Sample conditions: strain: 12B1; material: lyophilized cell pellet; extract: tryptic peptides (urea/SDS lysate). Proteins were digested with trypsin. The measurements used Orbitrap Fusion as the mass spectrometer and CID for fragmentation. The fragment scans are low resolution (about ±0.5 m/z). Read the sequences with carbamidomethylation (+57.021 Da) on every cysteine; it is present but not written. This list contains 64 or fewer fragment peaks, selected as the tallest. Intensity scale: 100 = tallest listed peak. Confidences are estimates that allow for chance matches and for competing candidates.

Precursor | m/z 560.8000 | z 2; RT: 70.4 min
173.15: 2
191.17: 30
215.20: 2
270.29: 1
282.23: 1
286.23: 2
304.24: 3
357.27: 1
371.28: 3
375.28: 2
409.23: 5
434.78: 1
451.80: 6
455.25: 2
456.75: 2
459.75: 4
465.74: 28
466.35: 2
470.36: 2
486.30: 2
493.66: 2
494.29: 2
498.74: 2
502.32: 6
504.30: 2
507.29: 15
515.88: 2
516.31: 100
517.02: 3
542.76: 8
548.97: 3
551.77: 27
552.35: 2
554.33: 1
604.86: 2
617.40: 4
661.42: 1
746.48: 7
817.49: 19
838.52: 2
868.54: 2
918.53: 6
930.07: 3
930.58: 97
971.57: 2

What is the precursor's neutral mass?
1119.585 Da = 2 × (m/z − 1.00728).

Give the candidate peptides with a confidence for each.
IREAFEAITA (99%)

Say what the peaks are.
516.31 (b9++) | 930.58 (b8) | 191.17 (y2) | 465.74 (b8++) | 551.77 (precursor-H2O++) | 817.49 (b7) | 507.29 (b9-H2O++) | 746.48 (b6) | 409.23 (b7++) | 617.40 (b5) | 304.24 (y3) | 371.28 (a3) | 486.30 (y5-H2O) | 375.28 (y4) | 470.36 (b4) | 270.29 (b2)

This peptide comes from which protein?
Phosphoribulokinase, chloroplastic (PRK, Q24LS8), residues 364 to 373; it is shared, with other genes numbering 1.

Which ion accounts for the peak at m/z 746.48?
It is b6 at m/z 746.48: the first 6 residues (IREAFE), charge 1+.

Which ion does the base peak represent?
The peak at m/z 516.31 is b9++: the first 9 residues (IREAFEAIT), charge 2+.

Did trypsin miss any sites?
Yes: after R2 (1 in all).